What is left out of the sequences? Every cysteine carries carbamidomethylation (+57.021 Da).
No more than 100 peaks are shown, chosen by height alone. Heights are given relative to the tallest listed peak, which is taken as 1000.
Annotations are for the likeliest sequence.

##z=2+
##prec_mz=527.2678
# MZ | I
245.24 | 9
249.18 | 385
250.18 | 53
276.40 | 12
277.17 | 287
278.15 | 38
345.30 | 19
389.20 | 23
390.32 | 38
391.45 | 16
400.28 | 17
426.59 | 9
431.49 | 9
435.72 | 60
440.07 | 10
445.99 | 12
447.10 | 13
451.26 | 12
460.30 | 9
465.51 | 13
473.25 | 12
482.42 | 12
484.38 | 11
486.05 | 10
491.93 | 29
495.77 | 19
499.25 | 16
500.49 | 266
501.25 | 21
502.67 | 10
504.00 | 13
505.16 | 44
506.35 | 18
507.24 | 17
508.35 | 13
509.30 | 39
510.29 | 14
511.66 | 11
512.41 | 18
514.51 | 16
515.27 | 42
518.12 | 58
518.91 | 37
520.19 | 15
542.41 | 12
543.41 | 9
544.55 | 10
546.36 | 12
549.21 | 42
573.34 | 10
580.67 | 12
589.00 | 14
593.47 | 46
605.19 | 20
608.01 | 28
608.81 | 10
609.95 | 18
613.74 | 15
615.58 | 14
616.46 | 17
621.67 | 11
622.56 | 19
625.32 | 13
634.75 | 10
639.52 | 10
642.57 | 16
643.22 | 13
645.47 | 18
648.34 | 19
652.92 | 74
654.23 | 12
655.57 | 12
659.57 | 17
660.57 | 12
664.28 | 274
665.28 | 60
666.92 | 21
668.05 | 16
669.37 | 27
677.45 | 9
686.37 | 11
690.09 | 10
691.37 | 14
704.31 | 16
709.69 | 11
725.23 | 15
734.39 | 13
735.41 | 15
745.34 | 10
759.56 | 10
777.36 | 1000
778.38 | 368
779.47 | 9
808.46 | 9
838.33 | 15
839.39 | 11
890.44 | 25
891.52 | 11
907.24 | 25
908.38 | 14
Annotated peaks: a2 249.18 | b2 277.17 | y3 389.20 | b3 390.32 | b4 505.16 | b4 isotope 506.35 | y4 549.21 | y5 664.28 | b5 665.28 | y6 777.36 | y7 890.44 | y7 isotope 891.52
Ranking:
* YLIDCLEK, near certain, 99%
Calculated monoisotopic mass: 1052.5212 Da
Matched intensity: 51%
Bond coverage: 5 of 7

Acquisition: This one is from Magallana gigas. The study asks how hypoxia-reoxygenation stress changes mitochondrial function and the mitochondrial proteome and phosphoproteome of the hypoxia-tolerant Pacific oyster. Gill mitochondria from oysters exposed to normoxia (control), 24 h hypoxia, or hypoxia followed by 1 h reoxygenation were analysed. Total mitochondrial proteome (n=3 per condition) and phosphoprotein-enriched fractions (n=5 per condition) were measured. Experimental condition: material: gill mitochondria; extract: phosphoprotein-enriched mitochondrial proteins. For digestion, trypsin was used. Fragment m/z values are accurate only to about 0.5.